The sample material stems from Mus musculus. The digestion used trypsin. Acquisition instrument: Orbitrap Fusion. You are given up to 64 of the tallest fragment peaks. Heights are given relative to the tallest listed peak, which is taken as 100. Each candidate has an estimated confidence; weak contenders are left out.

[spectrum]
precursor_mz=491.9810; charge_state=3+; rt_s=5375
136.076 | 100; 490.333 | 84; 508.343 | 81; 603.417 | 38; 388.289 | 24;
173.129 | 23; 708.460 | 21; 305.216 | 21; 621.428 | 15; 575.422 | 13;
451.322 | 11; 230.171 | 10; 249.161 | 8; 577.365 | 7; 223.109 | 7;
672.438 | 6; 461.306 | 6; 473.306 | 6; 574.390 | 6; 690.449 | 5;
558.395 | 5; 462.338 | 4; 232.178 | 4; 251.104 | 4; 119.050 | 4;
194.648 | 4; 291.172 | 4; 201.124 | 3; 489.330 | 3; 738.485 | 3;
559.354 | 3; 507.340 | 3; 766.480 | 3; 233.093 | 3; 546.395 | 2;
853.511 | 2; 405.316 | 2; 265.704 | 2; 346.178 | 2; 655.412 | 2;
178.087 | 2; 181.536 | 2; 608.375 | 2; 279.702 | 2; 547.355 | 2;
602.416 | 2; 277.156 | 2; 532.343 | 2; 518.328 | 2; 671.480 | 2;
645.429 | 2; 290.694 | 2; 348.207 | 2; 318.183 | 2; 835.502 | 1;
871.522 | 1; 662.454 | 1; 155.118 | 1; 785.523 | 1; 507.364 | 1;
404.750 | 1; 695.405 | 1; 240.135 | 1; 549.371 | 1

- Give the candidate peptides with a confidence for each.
  - GK[TMTpro]LYSLGK[TMTpro], probability 99%

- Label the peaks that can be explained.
  136.076	Y immonium
173.129	int SL-CO
201.124	int SL
223.109	int YS-CO
233.093	int YS-H2O
249.161	int LY-CO
251.104	int YS
277.156	int LY
305.216	tag ion
451.322	y1
462.338	a2
473.306	b2-NH3
490.333	b2
508.343	y2
546.395	int K[TMTpro]L
575.422	a3
603.417	b3
621.428	y3
690.449	y4-H2O
708.460	y4
738.485	a4
766.480	b4
835.502	b5-H2O
853.511	b5
871.522	y5

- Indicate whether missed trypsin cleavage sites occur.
  The enzyme failed to cut after K2, giving a count of 1.

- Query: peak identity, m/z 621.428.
  The peak at m/z 621.428 is the ion y3, which here means the last 3 residues (LGK), charge 1+.

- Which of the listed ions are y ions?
  y1, y2, y3, y4 and y5.